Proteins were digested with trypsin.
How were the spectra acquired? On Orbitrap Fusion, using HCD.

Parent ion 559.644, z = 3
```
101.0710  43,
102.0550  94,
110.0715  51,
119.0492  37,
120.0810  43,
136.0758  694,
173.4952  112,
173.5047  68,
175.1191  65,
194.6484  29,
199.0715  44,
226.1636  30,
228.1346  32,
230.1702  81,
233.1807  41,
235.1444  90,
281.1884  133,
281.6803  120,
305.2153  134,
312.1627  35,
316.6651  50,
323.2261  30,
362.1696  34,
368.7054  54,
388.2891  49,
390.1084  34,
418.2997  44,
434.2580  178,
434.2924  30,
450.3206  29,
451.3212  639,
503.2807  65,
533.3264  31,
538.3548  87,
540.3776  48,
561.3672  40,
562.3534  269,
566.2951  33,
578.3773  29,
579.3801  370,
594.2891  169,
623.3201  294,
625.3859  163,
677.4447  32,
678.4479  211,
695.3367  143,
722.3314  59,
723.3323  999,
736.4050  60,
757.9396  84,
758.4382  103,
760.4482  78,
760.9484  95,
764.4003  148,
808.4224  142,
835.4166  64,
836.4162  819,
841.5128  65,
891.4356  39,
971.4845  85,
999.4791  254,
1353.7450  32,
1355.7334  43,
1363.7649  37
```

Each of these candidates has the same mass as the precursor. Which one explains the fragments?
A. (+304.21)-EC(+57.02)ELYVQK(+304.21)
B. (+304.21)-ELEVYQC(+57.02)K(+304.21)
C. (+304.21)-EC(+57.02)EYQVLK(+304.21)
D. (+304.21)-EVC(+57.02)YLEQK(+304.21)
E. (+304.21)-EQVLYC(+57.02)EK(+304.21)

Result: A, (+304.21)-EC(+57.02)ELYVQK(+304.21). b and y ions matched to peaks: 10 for A, 3 for B, 5 for C, 5 for D and 3 for E.

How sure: 99%
Annotated peaks: 101.0710 [Q immonium] | 102.0550 [E immonium] | 136.0758 [Y immonium] | 226.1636 [y1²⁺] | 228.1346 [int(VQ)] | 281.6803 [y2-NH3²⁺] | 305.2153 [tag ion] | 434.2580 [b1] | 434.2924 [y1-NH3] | 451.3212 [y1] | 561.3672 [y2-H2O] | 562.3534 [y2-NH3] | 566.2951 [a2] | 579.3801 [y2] | 594.2891 [b2] | 678.4479 [y3] | 695.3367 [a3] | 723.3323 [b3] | 808.4224 [a4] | 836.4162 [b4] | 841.5128 [y4] | 971.4845 [a5] | 999.4791 [b5]